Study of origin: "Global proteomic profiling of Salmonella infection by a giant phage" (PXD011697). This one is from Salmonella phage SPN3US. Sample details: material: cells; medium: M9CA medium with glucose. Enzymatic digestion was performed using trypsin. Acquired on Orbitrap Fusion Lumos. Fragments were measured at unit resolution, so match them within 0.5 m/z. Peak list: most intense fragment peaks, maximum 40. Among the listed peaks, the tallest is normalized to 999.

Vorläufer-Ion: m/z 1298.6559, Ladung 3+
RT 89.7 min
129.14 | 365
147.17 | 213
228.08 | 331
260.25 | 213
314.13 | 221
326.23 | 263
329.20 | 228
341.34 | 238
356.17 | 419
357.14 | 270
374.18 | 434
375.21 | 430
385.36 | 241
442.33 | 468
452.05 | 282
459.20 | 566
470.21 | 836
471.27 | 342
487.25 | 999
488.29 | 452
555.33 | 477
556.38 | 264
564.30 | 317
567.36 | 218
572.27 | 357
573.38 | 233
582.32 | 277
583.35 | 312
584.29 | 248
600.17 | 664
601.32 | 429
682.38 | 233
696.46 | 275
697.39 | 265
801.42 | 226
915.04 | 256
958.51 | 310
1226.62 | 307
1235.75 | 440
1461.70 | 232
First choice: SGDNIILNM(+15.99)PNNVTFDSSSATLKPAGANTLTGVAM(+15.99)VLK
How sure: tentative
Runners-up: -
Fragment annotation: 147.17 is y1, 260.25 is y2, 374.18 is b4, 487.25 is b5, 600.17 is b6, 129.14 is y1-H2O, 341.34 is y3-H2O, 356.17 is b4-H2O, 470.21 is b5-NH3, 583.35 is b6-NH3, 696.46 is b7-NH3, 582.32 is b6-H2O or y11²⁺, 471.27 is b5-NH3+i